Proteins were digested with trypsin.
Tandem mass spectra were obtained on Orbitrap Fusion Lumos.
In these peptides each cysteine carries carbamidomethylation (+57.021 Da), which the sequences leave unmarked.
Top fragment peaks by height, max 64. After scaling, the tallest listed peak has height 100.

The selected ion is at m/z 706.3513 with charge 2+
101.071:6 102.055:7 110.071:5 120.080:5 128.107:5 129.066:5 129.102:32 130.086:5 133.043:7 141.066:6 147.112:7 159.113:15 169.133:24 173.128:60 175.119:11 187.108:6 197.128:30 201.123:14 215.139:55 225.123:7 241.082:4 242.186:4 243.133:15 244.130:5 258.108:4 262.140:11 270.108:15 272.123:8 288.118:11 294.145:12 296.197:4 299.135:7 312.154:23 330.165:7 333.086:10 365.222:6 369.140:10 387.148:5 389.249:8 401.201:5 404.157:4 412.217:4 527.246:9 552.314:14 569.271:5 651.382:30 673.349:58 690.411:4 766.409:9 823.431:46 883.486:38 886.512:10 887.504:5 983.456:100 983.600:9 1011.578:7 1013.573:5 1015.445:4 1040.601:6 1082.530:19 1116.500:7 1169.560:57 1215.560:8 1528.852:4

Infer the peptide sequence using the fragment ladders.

The precursor has m/z 706.3513 and charge 2+, which gives a neutral mass of 1410.688 Da.

Reading from the C-terminal end, the y series starts at water plus a proton (19.018):
y1 175.119: +156.101 = R
y3 389.249: +214.130 = perhaps L/I + T (order unknown)
y4 552.314: +163.065 = Y
y5 651.382: +99.068 = V
y6 766.409: +115.027 = D
y7 823.431: +57.022 = G
y8 983.456: +160.025 = C(+57.02)
y9 1082.530: +99.074 = V
y10 1169.560: +87.030 = S
Subtract the last y ion from the whole peptide (MH+): 242.14 = perhaps E + L/I, or K + N (order unknown)

b ions: N-terminus first, starting mass one proton (1.007):
b2 243.133: +242.126 = perhaps E + L/I, or K + N (order unknown)
b3 330.165: +87.032 = S

Result: (242.126 Da)SVCGDVY(214.130 Da)R, incomplete where a mass is shown.

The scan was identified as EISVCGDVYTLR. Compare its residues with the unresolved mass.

242.126 = EI (calculated 242.127)
214.130 = TL (calculated 214.132)
Total: 1410.681 Da calculated, 1410.688 Da from the precursor.

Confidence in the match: confident, 99%
Identified fragments: 102.055 = a1; 133.043 = imm. C(cam); 159.113 = int. SV-28; 173.128 = int. IS-28; 175.119 = y1; 187.108 = int. SV; 201.123 = int. IS; 215.139 = a2; 225.123 = b2-18; 243.133 = b2; 272.123 = int. GDV; 312.154 = b3-18; 330.165 = b3; 333.086 = int. CGD; 389.249 = y3; 404.157 = int. SVCG; 412.217 = y7^2; 552.314 = y4; 651.382 = y5; 766.409 = y6; 823.431 = y7; 983.456 = y8; 1082.530 = y9; 1169.560 = y10